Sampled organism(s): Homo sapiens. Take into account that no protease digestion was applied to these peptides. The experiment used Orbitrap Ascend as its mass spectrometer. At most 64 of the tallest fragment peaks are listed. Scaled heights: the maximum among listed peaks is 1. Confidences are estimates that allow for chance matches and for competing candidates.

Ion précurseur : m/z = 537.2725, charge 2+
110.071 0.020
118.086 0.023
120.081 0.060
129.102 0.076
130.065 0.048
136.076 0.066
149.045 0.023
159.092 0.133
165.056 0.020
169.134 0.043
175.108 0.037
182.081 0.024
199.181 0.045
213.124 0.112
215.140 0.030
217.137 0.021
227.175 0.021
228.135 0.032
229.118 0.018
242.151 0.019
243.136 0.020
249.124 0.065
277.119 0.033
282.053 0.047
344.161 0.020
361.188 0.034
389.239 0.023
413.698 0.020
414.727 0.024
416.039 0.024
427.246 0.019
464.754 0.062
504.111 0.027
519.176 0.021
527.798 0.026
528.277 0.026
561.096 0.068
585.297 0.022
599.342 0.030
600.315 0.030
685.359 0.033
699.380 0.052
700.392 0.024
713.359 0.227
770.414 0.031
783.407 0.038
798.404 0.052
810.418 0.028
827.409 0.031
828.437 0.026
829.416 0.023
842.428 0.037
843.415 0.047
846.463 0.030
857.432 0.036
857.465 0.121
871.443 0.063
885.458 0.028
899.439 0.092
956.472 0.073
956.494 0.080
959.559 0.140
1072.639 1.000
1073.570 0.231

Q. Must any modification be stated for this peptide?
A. No, there is none to report.

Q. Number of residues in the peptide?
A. 9 residues long.

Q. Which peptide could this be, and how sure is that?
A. REIEGQWGV (0.98)

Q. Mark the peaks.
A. [(118.086, "y1"), (159.092, "imm W"), (175.108, "y2"), (361.188, "y3"), (528.277, "b4"), (585.297, "b5"), (685.359, "a6"), (713.359, "b6"), (871.443, "a7"), (899.439, "b7"), (956.472, "b8")]

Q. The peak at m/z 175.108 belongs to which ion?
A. m/z 175.108: y2, the last 2 residues (GV), charge 1+.

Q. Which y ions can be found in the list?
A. y1, y2 and y3.

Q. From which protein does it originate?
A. Gamma-tubulin complex component 3 (TUBGCP3, Q96CW5), residues 813 to 821.